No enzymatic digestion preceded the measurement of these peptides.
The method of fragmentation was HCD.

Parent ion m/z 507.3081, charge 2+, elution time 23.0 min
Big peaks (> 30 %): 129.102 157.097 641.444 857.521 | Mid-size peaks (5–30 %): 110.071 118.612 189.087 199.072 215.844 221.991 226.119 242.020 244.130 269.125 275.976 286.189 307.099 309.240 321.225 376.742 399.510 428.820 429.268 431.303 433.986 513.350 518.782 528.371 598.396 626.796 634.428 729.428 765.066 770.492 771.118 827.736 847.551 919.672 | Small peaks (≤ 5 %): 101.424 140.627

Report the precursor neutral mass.
Neutral mass = 2 × (m/z − 1.00728) = 1012.602 Da.

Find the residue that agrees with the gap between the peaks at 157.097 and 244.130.
A residue mass of 87.032, that of serine (S), matches the observed gap of 87.033.

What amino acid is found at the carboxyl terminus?
Lysine, i.e. K.

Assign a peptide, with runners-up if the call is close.
- GVSEPLKRK (99%)

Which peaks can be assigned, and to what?
a2+ = 129.102 | b2+ = 157.097 | b3-H2O+ = 226.119 | b3+ = 244.130 | y2-NH3+ = 286.189 | y5++ = 321.225 | y6-H2O++ = 376.742 | y7++ = 429.268 | y3+ = 431.303 | y5+ = 641.444 | y6+ = 770.492 | y7+ = 857.521

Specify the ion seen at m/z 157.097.
The signal at m/z 157.097 is annotated b2+: the first 2 residues (GV), charge 1+.